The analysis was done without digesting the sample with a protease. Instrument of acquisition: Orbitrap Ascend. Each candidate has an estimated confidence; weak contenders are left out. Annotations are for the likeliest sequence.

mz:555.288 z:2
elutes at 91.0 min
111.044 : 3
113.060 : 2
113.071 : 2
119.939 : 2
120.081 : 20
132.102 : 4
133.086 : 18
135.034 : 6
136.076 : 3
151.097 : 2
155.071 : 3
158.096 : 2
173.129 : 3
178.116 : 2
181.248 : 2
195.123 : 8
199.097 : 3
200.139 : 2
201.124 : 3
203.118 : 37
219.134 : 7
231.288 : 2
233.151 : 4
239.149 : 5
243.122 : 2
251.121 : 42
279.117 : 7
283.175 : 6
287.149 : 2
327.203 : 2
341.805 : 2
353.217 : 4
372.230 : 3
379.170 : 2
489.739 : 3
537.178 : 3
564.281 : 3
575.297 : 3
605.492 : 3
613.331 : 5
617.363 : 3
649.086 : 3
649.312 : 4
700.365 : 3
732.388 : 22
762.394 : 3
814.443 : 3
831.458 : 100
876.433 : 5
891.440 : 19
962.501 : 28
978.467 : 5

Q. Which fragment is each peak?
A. 132.10 = y1; 219.13 = y2; 617.36 = y5; 732.39 = y6; 831.46 = y7; 962.50 = y8; 279.12 = b2; 649.31 = b5; 762.39 = b6; 891.44 = b7; 978.47 = b8; 489.74 = b8^2+; 201.12 = y2-18; 251.12 = a2; 120.08 = imm F

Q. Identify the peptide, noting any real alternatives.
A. FMVDRLESL (99%)

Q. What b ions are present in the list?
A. b2, b5, b6, b7 and b8.

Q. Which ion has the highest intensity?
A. The peak at m/z 831.458 comes from y7, that is, the last 7 residues (VDRLESL), charge 1+.

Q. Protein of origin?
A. Maspardin (SPG21, Q9NZD8), residues 183 to 191.

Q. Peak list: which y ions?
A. y1, y2, y5, y6, y7 and y8.